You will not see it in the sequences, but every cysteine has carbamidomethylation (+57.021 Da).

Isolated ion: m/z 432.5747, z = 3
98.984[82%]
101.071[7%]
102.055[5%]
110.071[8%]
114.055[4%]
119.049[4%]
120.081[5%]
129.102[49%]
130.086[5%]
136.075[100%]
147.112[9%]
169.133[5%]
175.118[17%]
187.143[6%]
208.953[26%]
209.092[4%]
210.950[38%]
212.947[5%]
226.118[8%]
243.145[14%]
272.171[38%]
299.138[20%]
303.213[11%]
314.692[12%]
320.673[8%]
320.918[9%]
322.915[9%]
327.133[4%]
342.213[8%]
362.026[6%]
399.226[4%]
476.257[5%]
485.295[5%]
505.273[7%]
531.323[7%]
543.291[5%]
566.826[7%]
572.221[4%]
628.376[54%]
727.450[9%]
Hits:
  YYNKVPVEKR | 0.99
Molecular formula: C60H94N16O16 | Monoisotopic mass: 1294.7034 Da | Explained intensity: 42% | Bonds covered: 7 of 9 | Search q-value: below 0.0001 | Order taken from the database: N3-K4, V7-E8
Fragment matches: y1 175.12; y2 303.21; y4 531.32; y5 628.38; y5^2 314.69; y6 727.45; y8^2 485.30; y9^2 566.83; b2 327.13; a2 299.14; internal-NKV 342.21; internal-YNKV 505.27; imm E 102.06; imm Y 136.08

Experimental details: The study's record names Homo sapiens and Mus musculus. The proteins were cleaved with trypsin. Source instrument: Q Exactive.